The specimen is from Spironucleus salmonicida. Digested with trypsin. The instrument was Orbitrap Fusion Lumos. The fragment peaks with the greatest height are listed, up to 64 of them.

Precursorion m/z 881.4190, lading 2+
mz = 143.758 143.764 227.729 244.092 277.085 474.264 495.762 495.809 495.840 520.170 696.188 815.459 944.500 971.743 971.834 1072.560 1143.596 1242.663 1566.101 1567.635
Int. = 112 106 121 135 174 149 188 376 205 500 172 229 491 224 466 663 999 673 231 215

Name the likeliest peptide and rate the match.
DQEM(+15.99)VAQEDLLEAVR
ID confidence: almost certain, 99%

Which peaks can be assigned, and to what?
y4+ at 474.26 | y7+ at 815.46 | y8+ at 944.50 | y9+ at 1072.56 | y10+ at 1143.60 | y11+ at 1242.66 | b2+ at 244.09 | b4+ at 520.17 | EM(+15.99) internal at 277.09

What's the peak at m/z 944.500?
The signal at m/z 944.500 corresponds to y8+, namely the last 8 residues (EDLLEAVR), charge 1+.